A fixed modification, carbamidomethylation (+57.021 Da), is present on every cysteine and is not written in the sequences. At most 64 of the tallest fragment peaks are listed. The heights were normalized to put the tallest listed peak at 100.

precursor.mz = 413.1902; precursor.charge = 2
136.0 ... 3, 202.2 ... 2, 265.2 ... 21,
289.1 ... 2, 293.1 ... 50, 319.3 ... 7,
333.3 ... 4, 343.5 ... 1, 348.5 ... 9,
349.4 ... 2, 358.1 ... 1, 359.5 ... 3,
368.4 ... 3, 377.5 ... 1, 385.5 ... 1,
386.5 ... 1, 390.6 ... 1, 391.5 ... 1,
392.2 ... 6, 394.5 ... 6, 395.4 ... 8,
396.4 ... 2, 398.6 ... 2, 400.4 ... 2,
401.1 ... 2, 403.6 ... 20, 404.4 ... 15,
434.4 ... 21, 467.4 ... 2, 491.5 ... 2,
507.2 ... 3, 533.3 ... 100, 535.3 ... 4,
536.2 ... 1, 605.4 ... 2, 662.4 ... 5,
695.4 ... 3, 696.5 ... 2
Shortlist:
#1 YEVDGSR [fairly confident]
PTMs: none | Backbone bonds with an ion: 4 of 6 | Neutral mass: 824.366 Da
Marked peaks: a2 (265.2), b2 (293.1), y3 (319.3), b3 (392.2), y4 (434.4), b4 (507.2), y5 (533.3), y6 (662.4)

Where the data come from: Source species: Verticillium longisporum. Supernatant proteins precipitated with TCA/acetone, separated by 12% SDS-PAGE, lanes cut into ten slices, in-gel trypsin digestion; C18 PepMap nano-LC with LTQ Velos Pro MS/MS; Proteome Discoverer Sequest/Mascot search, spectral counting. The sample: strain: Vl43; material: culture supernatant (exoproteome); medium: simulated xylem medium; time: 4 days in test medium after 4 days pre-culture. Digested with trypsin. Peptides were fragmented with CID and the spectra were recorded on LTQ Orbitrap Velos. Fragment tolerance: 0.5 m/z.